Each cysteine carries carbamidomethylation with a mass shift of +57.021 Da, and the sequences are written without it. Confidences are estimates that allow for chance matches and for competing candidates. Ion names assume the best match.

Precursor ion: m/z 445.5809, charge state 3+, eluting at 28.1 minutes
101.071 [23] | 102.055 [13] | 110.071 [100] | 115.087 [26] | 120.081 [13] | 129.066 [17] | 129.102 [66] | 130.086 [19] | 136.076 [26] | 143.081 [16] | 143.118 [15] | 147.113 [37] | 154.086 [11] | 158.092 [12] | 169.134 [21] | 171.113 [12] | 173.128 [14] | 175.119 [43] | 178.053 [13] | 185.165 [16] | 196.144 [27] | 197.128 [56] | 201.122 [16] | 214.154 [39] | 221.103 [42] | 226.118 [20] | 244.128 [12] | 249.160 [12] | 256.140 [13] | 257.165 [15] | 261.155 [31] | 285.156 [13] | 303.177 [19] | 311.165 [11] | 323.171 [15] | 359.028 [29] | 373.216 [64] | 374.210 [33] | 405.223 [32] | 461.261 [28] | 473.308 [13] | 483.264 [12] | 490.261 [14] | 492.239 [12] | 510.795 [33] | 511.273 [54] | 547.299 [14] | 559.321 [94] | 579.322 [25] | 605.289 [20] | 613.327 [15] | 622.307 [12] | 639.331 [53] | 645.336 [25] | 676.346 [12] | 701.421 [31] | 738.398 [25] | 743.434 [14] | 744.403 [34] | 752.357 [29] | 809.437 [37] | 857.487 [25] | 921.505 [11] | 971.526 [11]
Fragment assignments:
101.071,a1
110.071,imm(H)
158.092,y1-NH3
175.119,y1
214.154,a2
256.140,y5(2+)
285.156,internal-AGGV
303.177,y3
374.210,y4
405.223,y8(2+)
483.264,y10(2+)
511.273,y5
547.299,y12(2+)
579.322,b7-H2O
622.307,y6-NH3
639.331,y6
738.398,y7
809.437,y8
Sequence: QLAGGVAVQHAAGR
Posterior probability: 0.99
Elemental formula: C56H95N21O17
Calculated monoisotopic mass: 1333.7215 Da
Mass error: -0.5 ppm
Explained intensity: 33%
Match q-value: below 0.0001

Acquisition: The specimen is from Amycolatopsis mediterranei S699. Sample conditions: material: cells. Enzyme: trypsin. Recorded on Q Exactive.